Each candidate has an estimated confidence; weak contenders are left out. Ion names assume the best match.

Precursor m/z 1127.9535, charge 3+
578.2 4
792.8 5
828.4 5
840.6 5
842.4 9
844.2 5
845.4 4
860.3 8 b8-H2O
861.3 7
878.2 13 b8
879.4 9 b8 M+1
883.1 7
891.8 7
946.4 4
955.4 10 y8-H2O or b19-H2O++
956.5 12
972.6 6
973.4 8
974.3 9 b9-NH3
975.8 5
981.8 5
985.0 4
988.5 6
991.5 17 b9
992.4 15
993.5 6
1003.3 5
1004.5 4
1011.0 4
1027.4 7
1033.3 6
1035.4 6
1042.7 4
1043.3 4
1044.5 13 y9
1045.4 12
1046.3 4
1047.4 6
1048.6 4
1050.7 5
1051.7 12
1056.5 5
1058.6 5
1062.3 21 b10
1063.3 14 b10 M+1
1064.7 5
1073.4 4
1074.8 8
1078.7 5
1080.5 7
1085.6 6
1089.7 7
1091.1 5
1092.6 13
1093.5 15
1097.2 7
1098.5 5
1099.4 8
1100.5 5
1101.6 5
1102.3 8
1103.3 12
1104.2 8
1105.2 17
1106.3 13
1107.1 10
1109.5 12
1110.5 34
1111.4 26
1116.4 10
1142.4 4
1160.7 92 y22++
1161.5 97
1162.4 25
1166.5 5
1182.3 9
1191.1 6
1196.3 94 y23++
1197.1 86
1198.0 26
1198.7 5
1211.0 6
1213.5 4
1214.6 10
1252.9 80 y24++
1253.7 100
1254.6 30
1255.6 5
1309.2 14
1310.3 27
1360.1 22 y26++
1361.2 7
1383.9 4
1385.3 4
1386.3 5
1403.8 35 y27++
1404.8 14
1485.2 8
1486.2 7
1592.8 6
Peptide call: VVSQYSTLLAPLAVDAVLSVVDPAKPDMVDLR
Probability: 90%
Elemental formula: C152H253N37O47S; Calculated mass: 3380.8265 Da; Share of listed intensity explained: 31%; Precursor neutral mass: 3380.839 Da; Residues the ladder does not order: V1-Y5, T7-L8, P11-P23, A24-R32

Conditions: The protease used was trypsin. Fragmentation mode: CID. The fragment scans are low resolution (about ±0.5 m/z).